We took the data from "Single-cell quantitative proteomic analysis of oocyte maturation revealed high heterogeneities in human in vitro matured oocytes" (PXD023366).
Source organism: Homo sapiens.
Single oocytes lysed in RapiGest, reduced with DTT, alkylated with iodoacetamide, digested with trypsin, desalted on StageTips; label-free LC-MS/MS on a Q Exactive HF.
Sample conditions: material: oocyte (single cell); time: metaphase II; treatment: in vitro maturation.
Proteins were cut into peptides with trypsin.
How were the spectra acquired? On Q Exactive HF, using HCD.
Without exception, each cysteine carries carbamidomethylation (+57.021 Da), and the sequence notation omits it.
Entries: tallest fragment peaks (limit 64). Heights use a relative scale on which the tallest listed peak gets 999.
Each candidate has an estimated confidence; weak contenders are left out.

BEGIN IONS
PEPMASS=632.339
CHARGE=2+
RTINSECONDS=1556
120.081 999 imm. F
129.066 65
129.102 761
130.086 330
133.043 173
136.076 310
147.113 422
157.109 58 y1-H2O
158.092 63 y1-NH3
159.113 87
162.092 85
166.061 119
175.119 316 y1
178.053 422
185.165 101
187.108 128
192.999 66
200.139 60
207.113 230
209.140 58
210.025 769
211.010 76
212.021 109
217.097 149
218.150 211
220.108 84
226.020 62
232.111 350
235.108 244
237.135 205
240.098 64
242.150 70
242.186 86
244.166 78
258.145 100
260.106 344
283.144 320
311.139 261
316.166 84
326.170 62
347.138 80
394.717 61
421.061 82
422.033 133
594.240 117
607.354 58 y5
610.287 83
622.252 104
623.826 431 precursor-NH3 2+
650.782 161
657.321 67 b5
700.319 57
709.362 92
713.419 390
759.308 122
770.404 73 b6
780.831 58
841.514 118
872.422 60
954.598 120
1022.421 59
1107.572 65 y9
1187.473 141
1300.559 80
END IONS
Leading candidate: REELEIFTAR
Posterior probability: 0.90
Modifications: none
Molecular formula: C55H90N16O18
Theoretical neutral mass: 1262.6619 Da
Explained intensity: 19%
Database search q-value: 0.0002
From protein: Glycoprotein hormone alpha-2 (GPHA2, Q96T91)
Residues: 108-117
Species: Homo sapiens
Measured neutral mass: 1262.663 Da